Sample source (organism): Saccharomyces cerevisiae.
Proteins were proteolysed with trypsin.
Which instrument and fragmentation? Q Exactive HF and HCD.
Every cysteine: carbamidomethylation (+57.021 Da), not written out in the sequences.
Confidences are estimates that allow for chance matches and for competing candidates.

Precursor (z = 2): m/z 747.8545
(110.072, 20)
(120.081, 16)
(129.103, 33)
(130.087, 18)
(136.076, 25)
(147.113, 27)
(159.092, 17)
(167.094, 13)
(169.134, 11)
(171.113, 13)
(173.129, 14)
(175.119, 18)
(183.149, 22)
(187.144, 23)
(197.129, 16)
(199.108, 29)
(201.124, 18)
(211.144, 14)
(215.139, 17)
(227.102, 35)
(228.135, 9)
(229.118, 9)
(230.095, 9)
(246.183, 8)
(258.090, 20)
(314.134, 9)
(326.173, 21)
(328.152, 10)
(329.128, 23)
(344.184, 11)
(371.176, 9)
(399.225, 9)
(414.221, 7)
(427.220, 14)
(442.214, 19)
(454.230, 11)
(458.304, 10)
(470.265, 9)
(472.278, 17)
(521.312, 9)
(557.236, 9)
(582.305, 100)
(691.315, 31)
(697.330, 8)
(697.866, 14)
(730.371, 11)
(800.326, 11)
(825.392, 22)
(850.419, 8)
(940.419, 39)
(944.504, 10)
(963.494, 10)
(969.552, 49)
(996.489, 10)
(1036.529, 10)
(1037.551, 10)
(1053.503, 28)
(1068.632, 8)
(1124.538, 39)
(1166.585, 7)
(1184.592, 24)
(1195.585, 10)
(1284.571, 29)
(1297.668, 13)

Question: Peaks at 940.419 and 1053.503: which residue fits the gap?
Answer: The gap equals 113.084 and corresponds to leucine or isoleucine (L/I), which has a residue mass of 113.084.

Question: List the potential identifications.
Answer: IPCAIDQDPYFR
Estimated confidence: secure

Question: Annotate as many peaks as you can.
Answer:
  175.119 y1
  582.305 y4
  697.330 y5
  825.392 y6
  940.419 y7
  1053.503 y8
  1124.538 y9
  1284.571 y10
  691.315 y11++
  211.144 b2
  371.176 b3
  442.214 b4
  183.149 a2
  414.221 a4
  329.128 int(PCA)
  557.236 int(PCAID)
  120.081 Imm-F
  136.076 Imm-Y

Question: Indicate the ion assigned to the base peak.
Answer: The ion y4 gives the peak at m/z 582.305; it corresponds to the last 4 residues (PYFR), charge 1+.

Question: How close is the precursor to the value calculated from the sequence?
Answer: Theory gives m/z 747.8559; the error is then -1.9 ppm.

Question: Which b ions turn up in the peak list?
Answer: b2, b3 and b4.